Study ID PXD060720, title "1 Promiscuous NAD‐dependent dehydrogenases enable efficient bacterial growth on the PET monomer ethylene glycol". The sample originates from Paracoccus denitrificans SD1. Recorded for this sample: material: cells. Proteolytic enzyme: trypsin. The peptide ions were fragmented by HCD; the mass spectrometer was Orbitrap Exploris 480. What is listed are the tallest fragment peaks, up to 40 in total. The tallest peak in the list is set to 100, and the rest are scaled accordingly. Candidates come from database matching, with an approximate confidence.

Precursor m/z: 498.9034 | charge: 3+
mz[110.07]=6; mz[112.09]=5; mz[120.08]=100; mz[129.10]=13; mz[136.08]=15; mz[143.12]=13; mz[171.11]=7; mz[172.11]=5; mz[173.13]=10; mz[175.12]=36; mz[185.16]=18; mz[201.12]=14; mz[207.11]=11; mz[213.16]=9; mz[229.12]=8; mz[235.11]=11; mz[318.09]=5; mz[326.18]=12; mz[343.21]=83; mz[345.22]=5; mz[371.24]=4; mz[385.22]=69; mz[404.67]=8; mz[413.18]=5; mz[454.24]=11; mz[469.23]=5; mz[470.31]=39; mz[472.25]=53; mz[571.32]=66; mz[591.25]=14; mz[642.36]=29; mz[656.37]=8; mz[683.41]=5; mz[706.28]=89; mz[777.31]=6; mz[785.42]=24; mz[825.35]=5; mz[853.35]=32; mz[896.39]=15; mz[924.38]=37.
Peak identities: 112.09 is imm R-NH3; 120.08 is imm F; 143.12 is internal AV-CO; 171.11 is internal AV; 172.11 is y3²⁺; 175.12 is y1; 326.18 is y3-NH3; 343.21 is y3; 454.24 is y4-H2O; 472.25 is y4; 571.32 is y5; 591.25 is b5; 642.36 is y6; 706.28 is b6; 825.35 is a7; 853.35 is b7; 896.39 is a8; 924.38 is b8
Best hit: GRDFDDFAVEPAR, probability 99%
Elemental formula: C65H95N19O22 | Calculated monoisotopic mass: 1493.6899 Da | Bond coverage: 7 of 12 | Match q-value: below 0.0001 | Organism: Paracoccus denitrificans | Residues the ladder does not order: G1-D5, P11-A12